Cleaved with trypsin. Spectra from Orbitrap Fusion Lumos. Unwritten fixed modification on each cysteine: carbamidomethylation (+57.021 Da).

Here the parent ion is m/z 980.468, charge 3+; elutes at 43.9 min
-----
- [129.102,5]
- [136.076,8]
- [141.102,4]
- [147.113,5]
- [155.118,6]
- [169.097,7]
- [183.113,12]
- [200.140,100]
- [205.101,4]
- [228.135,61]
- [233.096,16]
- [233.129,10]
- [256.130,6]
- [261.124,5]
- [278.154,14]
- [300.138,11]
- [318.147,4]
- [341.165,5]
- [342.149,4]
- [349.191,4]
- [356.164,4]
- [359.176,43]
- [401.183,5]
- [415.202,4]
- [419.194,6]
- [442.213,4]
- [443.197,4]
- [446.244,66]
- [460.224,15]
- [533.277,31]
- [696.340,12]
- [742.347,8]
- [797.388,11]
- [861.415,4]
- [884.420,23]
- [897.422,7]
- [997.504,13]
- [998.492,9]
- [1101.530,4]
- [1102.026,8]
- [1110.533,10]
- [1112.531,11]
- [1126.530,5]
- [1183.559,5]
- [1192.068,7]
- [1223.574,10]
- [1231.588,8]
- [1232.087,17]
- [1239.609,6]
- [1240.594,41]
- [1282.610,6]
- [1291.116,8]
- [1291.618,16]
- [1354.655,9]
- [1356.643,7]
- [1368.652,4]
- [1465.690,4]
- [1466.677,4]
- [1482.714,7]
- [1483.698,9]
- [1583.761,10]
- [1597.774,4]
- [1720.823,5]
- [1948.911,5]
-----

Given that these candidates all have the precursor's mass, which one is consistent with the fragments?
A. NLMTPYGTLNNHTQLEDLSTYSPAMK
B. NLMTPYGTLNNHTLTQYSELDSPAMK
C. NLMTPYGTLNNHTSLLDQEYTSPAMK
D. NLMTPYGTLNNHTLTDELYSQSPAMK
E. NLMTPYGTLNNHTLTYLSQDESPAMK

A (NLMTPYGTLNNHTQLEDLSTYSPAMK). b and y ions matched in the spectrum: 23 for A, 17 for B, 19 for C, 17 for D and 17 for E.

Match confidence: 99%
Annotation: 129.102 y1-H2O, 136.076 Imm-Y, 141.102 internal PA-CO, 147.113 y1, 169.097 internal PA, 200.140 a2, 205.101 internal MT-CO, 228.135 b2, 233.096 internal MT, 256.130 internal SPA, 261.124 y2-NH3, 278.154 y2, 300.138 internal PAM, 318.147 internal PYG, 341.165 b3-H2O, 342.149 b3-NH3, 349.191 y3, 359.176 b3, 419.194 internal TPYG, 442.213 b4-H2O, 443.197 b4-NH3, 446.244 y4, 460.224 b4, 533.277 y5, 696.340 y6, 797.388 y7, 884.420 y8, 997.504 y9, 1101.530 y20-H2O 2+, 1102.026 y20-NH3 2+, 1110.533 y20 2+, 1112.531 y10, 1183.559 y21-NH3 2+, 1192.068 y21 2+, 1223.574 y11-H2O, 1231.588 y22-H2O 2+, 1232.087 y22-NH3 2+, 1240.594 y22 2+, 1282.610 y23-NH3 2+, 1291.116 y23 2+, 1291.618 y23 2+ 13C, 1354.655 y12, 1356.643 b12, 1465.690 y13-NH3, 1482.714 y13, 1583.761 y14, 1720.823 y15, 1948.911 y17